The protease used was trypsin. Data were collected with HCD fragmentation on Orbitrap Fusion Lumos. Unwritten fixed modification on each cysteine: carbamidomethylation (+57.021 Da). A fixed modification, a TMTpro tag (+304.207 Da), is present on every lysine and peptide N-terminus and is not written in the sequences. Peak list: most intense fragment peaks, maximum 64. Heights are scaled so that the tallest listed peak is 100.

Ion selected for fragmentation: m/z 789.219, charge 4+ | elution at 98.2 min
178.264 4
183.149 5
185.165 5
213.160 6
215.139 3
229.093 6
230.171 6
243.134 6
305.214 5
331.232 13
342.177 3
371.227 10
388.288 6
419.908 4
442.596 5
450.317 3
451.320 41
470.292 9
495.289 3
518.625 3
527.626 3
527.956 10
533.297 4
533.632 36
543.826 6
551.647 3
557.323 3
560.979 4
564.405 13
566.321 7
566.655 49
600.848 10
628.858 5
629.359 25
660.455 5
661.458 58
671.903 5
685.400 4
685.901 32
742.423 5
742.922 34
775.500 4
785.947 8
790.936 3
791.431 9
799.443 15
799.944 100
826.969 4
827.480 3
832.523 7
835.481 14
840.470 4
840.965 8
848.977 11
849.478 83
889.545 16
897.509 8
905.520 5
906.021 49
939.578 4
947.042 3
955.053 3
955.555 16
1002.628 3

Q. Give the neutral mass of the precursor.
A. Taking the proton mass 1.00728 off the m/z and then multiplying by 4 gives 3152.847 Da.

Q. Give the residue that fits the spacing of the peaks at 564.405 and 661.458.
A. The separation is 97.053, consistent with proline (P) at residue mass 97.053.

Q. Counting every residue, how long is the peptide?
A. It contains 21 residues.

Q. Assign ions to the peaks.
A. 451.32: y1 +K, 564.41: y2 +L, 661.46: y3 +P, 331.23: y3++, 775.50: y4 +N, 832.52: y5 +G, 889.55: y6 +G, 1002.63: y7 +L, 939.58: b3 +KSD, 470.29: b3++, 543.83: b4++ +F, 600.85: b5++ +N, 629.36: b6++ +G, 685.90: b7++ +L, 742.92: b8++ +N, 799.94: b9++ +N, 849.48: b10++ +V, 906.02: b11++ +L, 955.56: b12++ +V, 790.94: b9-H2O++, 791.43: b9-NH3++, 840.47: b10-H2O++, 840.97: b10-NH3++, 897.51: b11-NH3++, 947.04: b12-NH3++, 185.17: int(VL-CO), 213.16: int(VL), 215.14: int(IE-CO), 229.09: int(NN), 243.13: int(IE), 342.18: int(LNN), 305.21: whole tag

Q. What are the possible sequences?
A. KSDFNGLNNVLVIELGGNPLK, probability 0.99

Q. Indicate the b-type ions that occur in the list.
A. b3, b4, b5, b6, b7, b8, b9, b10, b11 and b12.

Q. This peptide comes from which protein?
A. Decorin (Dcn, P28654), residues 162 to 182.

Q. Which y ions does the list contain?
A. y1, y2, y3, y4, y5, y6 and y7.

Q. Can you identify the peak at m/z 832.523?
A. m/z 832.523 represents y5, namely the last 5 residues (GNPLK), charge 1+.